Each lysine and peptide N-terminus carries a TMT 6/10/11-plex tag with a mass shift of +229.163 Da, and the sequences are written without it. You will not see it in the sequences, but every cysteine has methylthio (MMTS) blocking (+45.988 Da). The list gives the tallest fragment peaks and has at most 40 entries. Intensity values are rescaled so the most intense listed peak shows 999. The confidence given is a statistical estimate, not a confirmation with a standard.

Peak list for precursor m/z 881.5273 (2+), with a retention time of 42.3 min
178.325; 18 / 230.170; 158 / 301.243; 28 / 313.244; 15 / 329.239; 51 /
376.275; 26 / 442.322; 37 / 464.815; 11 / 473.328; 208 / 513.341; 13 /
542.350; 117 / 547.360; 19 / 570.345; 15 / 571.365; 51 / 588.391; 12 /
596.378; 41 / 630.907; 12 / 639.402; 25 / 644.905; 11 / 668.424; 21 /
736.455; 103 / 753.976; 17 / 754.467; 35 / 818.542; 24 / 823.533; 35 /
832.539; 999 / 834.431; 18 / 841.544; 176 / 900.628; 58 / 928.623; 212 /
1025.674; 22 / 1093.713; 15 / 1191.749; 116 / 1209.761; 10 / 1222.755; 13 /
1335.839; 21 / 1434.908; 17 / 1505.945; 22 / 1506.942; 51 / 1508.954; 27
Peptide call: VLEKPPS[Phospho]PK
Est. probability: 99%
Runners-up: none
Formula: C70[13C]12H140N14[15N]3O22P | Precursor mass error: -0.5 ppm | Matched intensity: 83% | Protein: Junctophilin-1 (Jph1, Q9ET80) | Observed mass: 1761.040 Da
Peak annotations: 376.275 y1+, 473.328 y2+, 834.431 y5+, 329.239 b1+, 442.322 b2+, 571.365 b3+, 928.623 b4+, 464.815 b4++, 1025.674 b5+, 513.341 b5++, 542.350 y3-H3PO4+, 639.402 y4-H3PO4+, 736.455 y5-H3PO4+, 1093.713 y6-H3PO4+, 547.360 y6-H3PO4++, 1222.755 y7-H3PO4+, 1335.839 y8-H3PO4+, 668.424 y8-H3PO4++, 1191.749 b7-H3PO4+, 596.378 b7-H3PO4++, 644.905 b8-H3PO4++, 301.243 a1+, 900.628 a4+, 832.539 parent-H3PO4++, 230.170 tag ion

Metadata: The sample was obtained from Mus musculus. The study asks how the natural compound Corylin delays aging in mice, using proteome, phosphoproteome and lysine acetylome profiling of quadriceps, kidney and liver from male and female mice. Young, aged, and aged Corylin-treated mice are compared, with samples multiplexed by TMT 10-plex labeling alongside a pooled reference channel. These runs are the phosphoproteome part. Sample conditions: strain: C57BL/6J; material: quadriceps muscle; extract: TiO2 phosphopeptide enrichment (acetyl-lysine flow-through); sex: female; mixed groups: young, aged, aged + Corylin, pooled reference. Proteins were proteolysed with trypsin. Acquisition instrument: Orbitrap Fusion Lumos.